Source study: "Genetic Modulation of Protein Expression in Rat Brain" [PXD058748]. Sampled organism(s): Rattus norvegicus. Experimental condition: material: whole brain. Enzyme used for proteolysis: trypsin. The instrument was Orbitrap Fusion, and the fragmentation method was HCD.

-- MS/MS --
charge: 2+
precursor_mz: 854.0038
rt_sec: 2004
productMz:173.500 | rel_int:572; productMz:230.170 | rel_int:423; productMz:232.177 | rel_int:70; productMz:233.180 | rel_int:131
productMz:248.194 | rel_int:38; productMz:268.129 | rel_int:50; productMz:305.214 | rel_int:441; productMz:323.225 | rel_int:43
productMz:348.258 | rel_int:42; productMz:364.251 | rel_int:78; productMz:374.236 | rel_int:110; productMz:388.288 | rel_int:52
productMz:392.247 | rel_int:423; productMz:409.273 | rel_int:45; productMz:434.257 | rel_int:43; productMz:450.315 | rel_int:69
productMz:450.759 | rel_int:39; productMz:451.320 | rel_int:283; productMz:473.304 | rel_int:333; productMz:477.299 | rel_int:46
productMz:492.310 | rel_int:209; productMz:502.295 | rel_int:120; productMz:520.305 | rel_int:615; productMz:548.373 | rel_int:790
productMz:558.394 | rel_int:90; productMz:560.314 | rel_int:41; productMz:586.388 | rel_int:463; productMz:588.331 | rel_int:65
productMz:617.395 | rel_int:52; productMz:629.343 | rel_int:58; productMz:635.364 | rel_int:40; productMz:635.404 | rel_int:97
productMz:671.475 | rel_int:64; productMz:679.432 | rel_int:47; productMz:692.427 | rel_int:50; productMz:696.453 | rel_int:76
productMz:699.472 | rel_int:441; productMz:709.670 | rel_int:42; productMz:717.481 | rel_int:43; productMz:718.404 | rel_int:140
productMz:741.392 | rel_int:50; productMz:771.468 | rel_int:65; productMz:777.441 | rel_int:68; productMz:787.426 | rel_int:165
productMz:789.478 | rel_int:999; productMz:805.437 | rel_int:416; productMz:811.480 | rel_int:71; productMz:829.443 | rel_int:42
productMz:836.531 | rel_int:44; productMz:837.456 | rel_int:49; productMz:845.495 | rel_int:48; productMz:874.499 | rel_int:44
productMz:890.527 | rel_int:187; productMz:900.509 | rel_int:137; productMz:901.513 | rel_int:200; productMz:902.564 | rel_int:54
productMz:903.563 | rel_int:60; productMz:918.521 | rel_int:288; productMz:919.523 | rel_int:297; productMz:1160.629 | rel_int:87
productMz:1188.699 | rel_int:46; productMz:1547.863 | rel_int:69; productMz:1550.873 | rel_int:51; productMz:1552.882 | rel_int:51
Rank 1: [+304.2071]-SQPTSIPGSPK[+304.2071] 90%
Formula: C63[13C]14H129N15[15N]4O23
Theoretical neutral mass: 1705.9860 Da
Intensity explained: 58%
Source protein: Pleckstrin homology-like domain, family B, member 1 (Phldb1, A0ABK0LXJ5)
Protein positions: 489-499
Residues whose order the peaks leave open: P3-T4
Explained peaks: 305.214 (intact tag) | 364.251 (a1) | 392.247 (b1) | 451.320 (y1) | 492.310 (a2) | 502.295 (b2-H2O) | 520.305 (b2) | 548.373 (y2) | 617.395 (y3-H2O) | 635.404 (y3) | 692.427 (y4) | 718.404 (b4) | 771.468 (y5-H2O) | 777.441 (a5) | 787.426 (b5-H2O) | 789.478 (y5) | 805.437 (b5) | 890.527 (a6) | 900.509 (b6-H2O) | 902.564 (y6) | 903.563 (y6 M+1) | 918.521 (b6) | 919.523 (b6 M+1)